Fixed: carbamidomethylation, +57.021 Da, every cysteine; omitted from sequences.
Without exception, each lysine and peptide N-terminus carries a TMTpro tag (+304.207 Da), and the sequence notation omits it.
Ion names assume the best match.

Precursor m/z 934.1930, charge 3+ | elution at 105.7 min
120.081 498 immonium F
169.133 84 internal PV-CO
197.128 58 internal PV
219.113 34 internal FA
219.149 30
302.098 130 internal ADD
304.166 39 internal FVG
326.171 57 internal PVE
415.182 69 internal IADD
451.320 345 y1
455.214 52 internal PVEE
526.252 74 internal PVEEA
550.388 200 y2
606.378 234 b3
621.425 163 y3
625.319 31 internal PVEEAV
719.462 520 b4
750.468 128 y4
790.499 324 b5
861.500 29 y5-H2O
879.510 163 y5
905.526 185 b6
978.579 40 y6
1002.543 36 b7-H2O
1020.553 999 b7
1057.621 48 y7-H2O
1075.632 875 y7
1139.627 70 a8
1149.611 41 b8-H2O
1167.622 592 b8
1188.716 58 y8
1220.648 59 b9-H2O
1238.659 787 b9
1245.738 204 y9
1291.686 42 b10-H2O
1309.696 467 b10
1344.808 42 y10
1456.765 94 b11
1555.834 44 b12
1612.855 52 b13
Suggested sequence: TSIIADDFAAFVGLPVEEAVK
Chance of being right: 99%
Mods: only the fixed ones | Molecular formula: C117[13C]14H208N24[15N]4O38 | Mass error: +0.6 ppm | Bond coverage: 18 of 20 | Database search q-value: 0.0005 | Precursor neutral mass: 2799.557 Da | Peptide ends: one end was not made by the enzyme | Order not fixed by the main ion series: T1-I3

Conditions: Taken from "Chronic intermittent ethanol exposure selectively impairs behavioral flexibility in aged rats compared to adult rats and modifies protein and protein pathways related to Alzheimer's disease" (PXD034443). This sample is of Rattus norvegicus origin. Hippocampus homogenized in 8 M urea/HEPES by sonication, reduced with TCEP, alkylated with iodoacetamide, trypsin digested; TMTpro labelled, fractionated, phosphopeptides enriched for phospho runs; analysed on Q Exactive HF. The sample: material: hippocampus; time: aged (70 weeks old at start); tmt mix: ethanol gavage and water gavage rats; fraction: 4. Digestion: trypsin. The instrument in this experiment was Q Exactive HF.